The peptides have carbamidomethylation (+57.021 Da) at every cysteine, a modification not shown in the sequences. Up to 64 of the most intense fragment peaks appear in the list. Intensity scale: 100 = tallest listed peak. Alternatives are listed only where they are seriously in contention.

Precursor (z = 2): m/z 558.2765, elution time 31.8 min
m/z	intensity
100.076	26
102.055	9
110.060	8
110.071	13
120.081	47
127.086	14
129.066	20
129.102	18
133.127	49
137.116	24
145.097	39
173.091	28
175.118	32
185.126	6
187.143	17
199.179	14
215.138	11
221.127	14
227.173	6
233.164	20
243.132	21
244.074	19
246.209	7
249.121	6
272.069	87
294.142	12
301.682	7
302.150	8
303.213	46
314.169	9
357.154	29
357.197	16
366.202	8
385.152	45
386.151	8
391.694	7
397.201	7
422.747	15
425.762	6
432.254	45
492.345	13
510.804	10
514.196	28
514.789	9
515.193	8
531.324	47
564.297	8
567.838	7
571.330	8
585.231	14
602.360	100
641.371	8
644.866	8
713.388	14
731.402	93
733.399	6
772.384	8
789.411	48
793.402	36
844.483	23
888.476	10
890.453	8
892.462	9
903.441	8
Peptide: [Gln->pyro-Glu]-QCIEAVEKR
ID confidence: confident, 99%
Also possible: none
PTMs: cyclisation to pyroglutamate on the N-terminus
Molecular formula: C46H78N14O16S
Calculated mass: 1114.5441 Da
Precursor error: -5.1 ppm
Share of listed intensity explained: 53%
Bonds covered: 7 of 8
Protein's organism: Homo sapiens
Observed mass: 1114.538 Da
Residues the ladder does not order: Q1-C2
What each peak is: y(5) at 602.360, y(6) at 731.402, b(2) at 272.069, y(4) at 531.324, y(2) at 303.213, b(3) at 385.152, y(3) at 432.254, y(1) at 175.118, a(3) at 357.154, b(4) at 514.196, y(7) at 844.483, IE internal at 243.132, a(2) at 244.074, y(6)-H2O²⁺ at 357.197, y(7)²⁺ at 422.747, y(6)-H2O at 713.388, b(5) at 585.231, IE-CO internal at 215.138, IEA internal at 314.169, imm E at 102.055, y(6)²⁺ at 366.202, y(5)²⁺ at 301.682

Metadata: The biological material was derived from Homo sapiens. The study asks which proteins lenalidomide targets for ubiquitination and degradation in myeloid cells relevant to del(5q) myelodysplastic syndrome. Triplex SILAC-labelled cells treated with DMSO or lenalidomide at several doses were mixed and analysed both after diGly (K-ε-GG) ubiquitin remnant enrichment and at the whole proteome level, each with two label-swapped replicates and basic reversed-phase fractionation. Recorded for this sample: extract: whole proteome; method: triplex SILAC (light/medium/heavy), basic reversed-phase fractionation, Q Exactive; silac mix: light lenalidomide 1 uM, medium lenalidomide 10 uM, heavy DMSO; fraction: 07. Peptides were generated by digestion with trypsin. Spectra were acquired by HCD fragmentation.